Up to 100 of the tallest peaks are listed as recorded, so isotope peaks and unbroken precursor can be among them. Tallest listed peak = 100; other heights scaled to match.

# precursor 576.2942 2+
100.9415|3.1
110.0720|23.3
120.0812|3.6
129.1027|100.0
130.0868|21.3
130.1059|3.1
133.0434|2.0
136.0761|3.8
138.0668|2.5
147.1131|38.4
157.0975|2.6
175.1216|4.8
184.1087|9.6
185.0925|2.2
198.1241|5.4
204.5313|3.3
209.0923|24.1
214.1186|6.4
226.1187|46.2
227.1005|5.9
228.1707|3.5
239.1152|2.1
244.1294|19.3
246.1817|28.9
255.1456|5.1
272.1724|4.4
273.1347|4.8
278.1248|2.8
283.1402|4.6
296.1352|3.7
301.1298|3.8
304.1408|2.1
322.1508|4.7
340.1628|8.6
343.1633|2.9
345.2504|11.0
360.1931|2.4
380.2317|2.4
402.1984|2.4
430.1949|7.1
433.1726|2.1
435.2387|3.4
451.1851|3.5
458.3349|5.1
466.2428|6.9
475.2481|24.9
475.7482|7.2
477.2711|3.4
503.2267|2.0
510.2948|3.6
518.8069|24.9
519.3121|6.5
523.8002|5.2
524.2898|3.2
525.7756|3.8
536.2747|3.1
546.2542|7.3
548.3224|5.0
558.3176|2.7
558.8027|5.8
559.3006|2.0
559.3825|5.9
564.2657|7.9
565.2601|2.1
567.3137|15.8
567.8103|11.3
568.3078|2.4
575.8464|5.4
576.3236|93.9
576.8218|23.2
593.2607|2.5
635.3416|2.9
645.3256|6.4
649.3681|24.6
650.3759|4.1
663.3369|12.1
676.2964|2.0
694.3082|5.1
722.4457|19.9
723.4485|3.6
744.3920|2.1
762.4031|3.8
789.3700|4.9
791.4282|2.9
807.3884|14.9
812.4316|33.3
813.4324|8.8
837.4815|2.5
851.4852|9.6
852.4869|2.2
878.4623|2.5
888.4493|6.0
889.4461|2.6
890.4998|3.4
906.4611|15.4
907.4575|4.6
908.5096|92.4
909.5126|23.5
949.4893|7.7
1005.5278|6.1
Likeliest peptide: TTHYTIYPR
Confidence in the match: confident
Other possibilities: nothing close
Mods: none
Calculated monoisotopic mass: 1150.5771 Da
Explained intensity: 18%
Bonds covered: 8 of 8
Source protein: Electron transfer flavoprotein-ubiquinone oxidoreductase, mitochondrial (ETFDH, Q16134)
Protein positions: 43-51
Precursor neutral mass: 1150.574 Da
Specificity: one end was not made by the enzyme
Order not fixed by the main ion series: none
Fragment annotation:
y6	812.4316
y7(2+)	475.2481
y5	649.3681
Imm-H	110.0720
y6 iso1	813.4324
b3	340.1628
y7	949.4893
y7(2+) iso1	475.7482
y7-H2O(2+)	466.2428
y2-NH3	255.1456
y4	548.3224
y1	175.1216
b3-H2O	322.1508
y2	272.1724
y5 iso1	650.3759
y8(2+)	525.7756
Imm-Y	136.0761
y3	435.2387
b2-H2O	185.0925
b4	503.2267

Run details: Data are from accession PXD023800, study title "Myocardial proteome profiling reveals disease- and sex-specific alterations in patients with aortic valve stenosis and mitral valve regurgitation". Origin (species): Homo sapiens. Experimental condition: run type: pooled QC; method: Q Exactive HF-X, label-free data-dependent acquisition, unfractionated. The sample was digested using trypsin. The peptide ions were fragmented by HCD.